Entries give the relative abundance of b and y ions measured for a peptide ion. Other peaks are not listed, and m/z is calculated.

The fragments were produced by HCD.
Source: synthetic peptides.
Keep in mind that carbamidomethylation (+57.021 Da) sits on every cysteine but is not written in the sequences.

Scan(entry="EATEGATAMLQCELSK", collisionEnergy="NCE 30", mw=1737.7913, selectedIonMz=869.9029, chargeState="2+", mass=np.array([1180.57,1008.49,1079.52,1308.63,877.44,764.36,636.30,1251.61,234.14,201.09,1437.67,302.13,347.23,476.27,147.11,559.24,731.32,862.36,431.18,488.20,660.28,1538.72,769.86,975.45,719.34,1103.50]), RelativeIntensity=np.array([100,84,81,71,67,44,43,30,25,24,19,16,14,14,10,10,9,7,6,5,5,5,4,2,1,1]), annotation=["y10","y8","y9","y12","y7","y6","y5","y11","y2","b2","y13","b3","y3","y4","y1","b6","b8","b9","b4","b5","b7","y14","y14++","b10","y13++","b11"])

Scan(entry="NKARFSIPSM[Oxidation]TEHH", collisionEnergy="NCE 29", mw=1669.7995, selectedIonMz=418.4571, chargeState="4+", mass=np.array([156.08,409.24,523.23,817.47,501.28,422.18,293.14,427.68,457.76,352.70,670.26,704.38,757.29,401.18,262.12,519.59,147.07,243.15,335.63,854.35,314.18,334.52,476.89,574.80,285.45,309.18,470.28]), RelativeIntensity=np.array([100,93,51,32,31,27,26,21,12,11,10,8,7,6,5,4,3,3,3,3,2,2,2,2,1,1,1]), annotation=["y1","b7++","y4","b7","b9++","y3","y2","y7++","b8++","b6++","y5","b6","y6","y10+++","y4++","y13+++","y2++","b2","y5++","y7","b3","b9+++","y12+++","b10++","y7+++","b5++","b4"])

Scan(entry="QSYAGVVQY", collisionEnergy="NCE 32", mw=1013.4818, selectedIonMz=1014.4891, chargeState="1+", mass=np.array([379.16,216.10,606.29,310.14,507.22,705.36,409.21]), RelativeIntensity=np.array([100,59,50,48,48,23,20]), annotation=["b3","b2","b6","y2","b5","b7","y3"])

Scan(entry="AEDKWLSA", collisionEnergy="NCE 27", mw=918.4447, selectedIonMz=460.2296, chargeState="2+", mass=np.array([177.09,719.37,201.09,743.37,630.29,830.40,848.41,444.21,415.71,604.35,316.11,476.25,290.17,372.19,424.71]), RelativeIntensity=np.array([100,96,64,61,28,23,15,13,12,11,6,6,3,3,2]), annotation=["y2","y6","b2","b6","b5","b7","y7","b4","b7++","y5","b3","y4","y3","b6++","y7++"])

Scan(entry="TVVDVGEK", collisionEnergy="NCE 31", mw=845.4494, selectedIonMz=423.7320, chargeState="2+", mass=np.array([646.34,432.25,201.12,333.18,547.27,147.11,745.41,276.16]), RelativeIntensity=np.array([100,58,30,30,27,11,8,7]), annotation=["y6","y4","b2","y3","y5","y1","y7","y2"])

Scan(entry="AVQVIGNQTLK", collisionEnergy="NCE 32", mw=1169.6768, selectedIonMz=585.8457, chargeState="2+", mass=np.array([660.37,773.45,299.17,872.52,171.11,398.24,1000.58,147.11,603.35,361.24,387.23,260.20,489.30,500.79,511.32]), RelativeIntensity=np.array([100,97,87,56,38,27,19,13,11,9,9,7,5,2,2]), annotation=["y6","y7","b3","y8","b2","b4","y9","y1","y5","y3","y7++","y2","y4","y9++","b5"])

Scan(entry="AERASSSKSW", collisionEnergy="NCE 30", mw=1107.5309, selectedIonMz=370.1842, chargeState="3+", mass=np.array([292.13,357.19,519.25,205.10,507.26,454.73,179.10,515.26,420.22,428.23,594.29,452.73,201.09,602.29,689.32,681.32,258.13,214.62,254.13,409.21,817.42]), RelativeIntensity=np.array([100,71,69,66,34,32,29,27,24,23,21,12,11,11,11,6,5,4,3,3,3]), annotation=["y2","b3","y9++","y1","y4","y8++","b3++","b5","y3","b4","y5","b9++","b2","b6","b7","y6","b5++","b4++","y4++","b8++","b8"])